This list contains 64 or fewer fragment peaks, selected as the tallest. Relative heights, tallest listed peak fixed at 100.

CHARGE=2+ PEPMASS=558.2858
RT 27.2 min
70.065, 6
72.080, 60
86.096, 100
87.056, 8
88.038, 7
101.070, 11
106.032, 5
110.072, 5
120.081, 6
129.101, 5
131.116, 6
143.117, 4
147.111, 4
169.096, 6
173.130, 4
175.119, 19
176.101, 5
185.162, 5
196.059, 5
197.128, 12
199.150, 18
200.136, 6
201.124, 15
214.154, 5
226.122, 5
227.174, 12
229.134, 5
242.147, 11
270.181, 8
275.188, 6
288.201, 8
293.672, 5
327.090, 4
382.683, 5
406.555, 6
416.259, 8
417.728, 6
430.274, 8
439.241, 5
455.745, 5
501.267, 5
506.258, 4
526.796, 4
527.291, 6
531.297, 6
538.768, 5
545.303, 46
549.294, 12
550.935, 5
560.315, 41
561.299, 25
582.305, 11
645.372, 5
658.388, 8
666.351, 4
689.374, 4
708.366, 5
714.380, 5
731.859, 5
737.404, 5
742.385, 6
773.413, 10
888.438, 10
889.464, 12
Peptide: GGLDDLEQIR (99%)
Modified residues: none | Elemental formula: C46H78N14O18 | Theoretical neutral mass: 1114.5619 Da | Precursor error: -4.3 ppm | Intensity explained: 37% | Bond coverage: 8 of 9 | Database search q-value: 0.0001 | Species: Pseudomonas taiwanensis
Assigned peaks:
| m/z | ion |
|---|---|
| 86.096 | L/I immonium |
| 87.056 | a2 |
| 88.038 | D immonium |
| 101.070 | Q immonium |
| 175.119 | y1 |
| 200.136 | a3 |
| 288.201 | y2 |
| 416.259 | y3 |
| 501.267 | y8^2+ |
| 527.291 | y4-H2O |
| 545.303 | y4 |
| 658.388 | y5 |
| 773.413 | y6 |
| 888.438 | y7 |

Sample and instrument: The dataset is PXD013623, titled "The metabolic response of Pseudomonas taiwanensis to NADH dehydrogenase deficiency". The sample was sourced from Pseudomonas taiwanensis. Experimental condition: strain: VLB120; material: cells. The proteins were cleaved with trypsin. The mass spectrometer used for acquisition was 6550 iFunnel Q-TOF LC/MS.